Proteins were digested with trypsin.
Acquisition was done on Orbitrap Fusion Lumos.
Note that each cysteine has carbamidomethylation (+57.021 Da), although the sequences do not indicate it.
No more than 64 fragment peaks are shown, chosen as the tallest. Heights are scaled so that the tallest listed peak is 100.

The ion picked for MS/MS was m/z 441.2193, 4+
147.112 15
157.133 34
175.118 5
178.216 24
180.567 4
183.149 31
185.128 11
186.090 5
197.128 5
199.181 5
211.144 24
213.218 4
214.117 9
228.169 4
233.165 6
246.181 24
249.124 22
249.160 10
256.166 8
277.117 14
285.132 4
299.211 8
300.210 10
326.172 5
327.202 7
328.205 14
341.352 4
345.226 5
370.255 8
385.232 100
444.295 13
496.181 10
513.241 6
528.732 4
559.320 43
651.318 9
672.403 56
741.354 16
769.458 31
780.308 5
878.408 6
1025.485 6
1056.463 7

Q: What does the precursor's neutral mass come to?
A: From (m/z − 1.00728) × 4 we get 1760.848 Da.

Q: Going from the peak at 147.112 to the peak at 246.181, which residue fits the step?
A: The peaks are 99.069 apart, matching valine (V) with residue mass 99.068.

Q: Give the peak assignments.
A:
* 147.11 = y1+
* 246.18 = y2+
* 741.35 = y6+
* 878.41 = y7+
* 1025.49 = y8+
* 513.24 = y8++
* 651.32 = y10++
* 185.13 = b2+
* 228.17 = y2-H2O+
* 157.13 = a2+

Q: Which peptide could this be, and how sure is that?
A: {"ALFEYIFHHENDVK": "almost certain"}

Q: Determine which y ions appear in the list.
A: y1, y2, y6, y7, y8 and y10.

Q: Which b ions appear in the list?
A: b2.

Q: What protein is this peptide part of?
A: Tetratricopeptide repeat protein 8 (TTC8, Q8TAM2), residues 194 to 207.